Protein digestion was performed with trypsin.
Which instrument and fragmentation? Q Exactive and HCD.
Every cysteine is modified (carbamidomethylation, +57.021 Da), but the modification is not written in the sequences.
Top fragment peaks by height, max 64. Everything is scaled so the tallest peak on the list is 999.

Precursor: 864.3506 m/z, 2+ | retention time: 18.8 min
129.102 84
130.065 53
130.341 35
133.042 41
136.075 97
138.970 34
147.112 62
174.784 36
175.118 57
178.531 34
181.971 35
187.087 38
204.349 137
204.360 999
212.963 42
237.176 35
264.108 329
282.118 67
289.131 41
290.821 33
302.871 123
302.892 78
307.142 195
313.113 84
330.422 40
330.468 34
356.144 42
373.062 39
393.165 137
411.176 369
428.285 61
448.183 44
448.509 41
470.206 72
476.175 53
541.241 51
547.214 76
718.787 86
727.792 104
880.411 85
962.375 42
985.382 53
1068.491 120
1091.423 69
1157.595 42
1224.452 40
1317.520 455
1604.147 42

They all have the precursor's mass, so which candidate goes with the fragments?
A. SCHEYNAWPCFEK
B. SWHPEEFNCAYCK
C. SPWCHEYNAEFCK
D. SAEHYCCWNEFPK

Option B, SWHPEEFNCAYCK. b and y ions matched to peaks: 1 for A, 9 for B, 2 for C and 1 for D.

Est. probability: 99%
Peak identities: 129.102: y1-H2O | 133.042: Imm-C(cam) | 136.075: Imm-Y | 147.112: y1 | 289.131: y2-H2O | 307.142: y2 | 356.144: int PEE | 393.165: b3-H2O | 411.176: b3 | 470.206: y3 | 541.241: y4 | 718.787: y11-H2O²⁺ | 727.792: y11²⁺ | 962.375: y7 | 1091.423: y8 | 1317.520: y10